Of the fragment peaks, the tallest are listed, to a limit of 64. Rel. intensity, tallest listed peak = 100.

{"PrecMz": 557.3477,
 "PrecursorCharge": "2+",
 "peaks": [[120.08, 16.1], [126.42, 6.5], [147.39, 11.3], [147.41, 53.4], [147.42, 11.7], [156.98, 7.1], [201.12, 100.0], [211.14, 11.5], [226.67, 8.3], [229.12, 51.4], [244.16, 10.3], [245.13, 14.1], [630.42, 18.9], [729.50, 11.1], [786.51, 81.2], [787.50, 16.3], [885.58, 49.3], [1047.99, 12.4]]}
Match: DLVGVILLGSK
ID confidence: 90%
Next best: none close
PTMs: none
Calculated mass: 1112.6805 Da
Matched intensity: 61%
Cleavages seen: 3 of 10
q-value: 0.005
Neutral mass: 1112.681 Da
Ion assignments: a2 = 201.12; b2 = 229.12; y6 = 630.42; y8 = 786.51; y9 = 885.58

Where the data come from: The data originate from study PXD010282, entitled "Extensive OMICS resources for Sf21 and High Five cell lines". The study covers Spodoptera frugiperda and Trichoplusia ni. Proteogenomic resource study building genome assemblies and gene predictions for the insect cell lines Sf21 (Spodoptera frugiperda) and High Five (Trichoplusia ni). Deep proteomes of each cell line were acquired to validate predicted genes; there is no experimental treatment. The sample was digested using trypsin. Fragment m/z values are singly charged equivalents where a charge could be assigned, and as recorded otherwise.